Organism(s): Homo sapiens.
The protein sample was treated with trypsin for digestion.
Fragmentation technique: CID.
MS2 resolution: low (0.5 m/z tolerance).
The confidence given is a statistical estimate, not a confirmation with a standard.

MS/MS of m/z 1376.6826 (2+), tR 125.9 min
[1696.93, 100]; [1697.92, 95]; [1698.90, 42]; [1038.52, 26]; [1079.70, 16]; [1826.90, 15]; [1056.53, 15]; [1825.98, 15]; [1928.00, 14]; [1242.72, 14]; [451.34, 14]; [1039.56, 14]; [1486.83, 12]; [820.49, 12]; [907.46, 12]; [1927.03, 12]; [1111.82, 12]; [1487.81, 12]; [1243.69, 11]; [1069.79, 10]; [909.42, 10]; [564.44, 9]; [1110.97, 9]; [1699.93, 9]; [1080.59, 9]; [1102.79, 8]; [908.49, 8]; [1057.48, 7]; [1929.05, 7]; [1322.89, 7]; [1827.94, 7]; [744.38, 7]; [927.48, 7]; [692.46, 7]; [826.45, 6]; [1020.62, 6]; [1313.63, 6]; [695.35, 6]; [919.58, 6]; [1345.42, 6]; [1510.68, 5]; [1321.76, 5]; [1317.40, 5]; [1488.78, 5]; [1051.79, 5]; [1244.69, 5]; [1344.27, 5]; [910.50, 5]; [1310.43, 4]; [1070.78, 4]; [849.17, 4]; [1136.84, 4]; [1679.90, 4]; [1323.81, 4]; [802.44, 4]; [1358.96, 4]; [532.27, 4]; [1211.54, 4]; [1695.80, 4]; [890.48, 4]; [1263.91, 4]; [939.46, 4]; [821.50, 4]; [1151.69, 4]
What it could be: {"GFEVVYMTEPIDEYC(cam)VQQLK(tmtpro)": "99%"}
Molecular formula: C118[13C]7H191N25[15N]2O38S2 | Matched intensity: 70% | Bond coverage: 13 of 19 | Neutral mass: 2751.351 Da | Order not shown by the fragments: G1-V5, P10-I11, D12-E13
Assignments:
m/z 451.34: y1
m/z 532.27: b5
m/z 564.44: y2
m/z 692.46: y3
m/z 695.35: b6
m/z 820.49: y4
m/z 821.50: y4 isotope
m/z 826.45: b7
m/z 849.17: y11++
m/z 909.42: b8-H2O
m/z 910.50: b8-H2O isotope
m/z 919.58: y5
m/z 927.48: b8
m/z 1020.62: y14-H2O++
m/z 1038.52: b9-H2O
m/z 1039.56: b9-H2O isotope
m/z 1056.53: b9
m/z 1057.48: b9 isotope
m/z 1079.70: y6
m/z 1080.59: y6 isotope
m/z 1110.97: y15++
m/z 1242.72: y7
m/z 1243.69: y7 isotope
m/z 1486.83: y9
m/z 1487.81: y9 isotope
m/z 1510.68: b13
m/z 1679.90: y11-NH3
m/z 1696.93: y11
m/z 1697.92: y11 isotope
m/z 1825.98: y12
m/z 1826.90: y12 isotope
m/z 1927.03: y13
m/z 1928.00: y13 isotope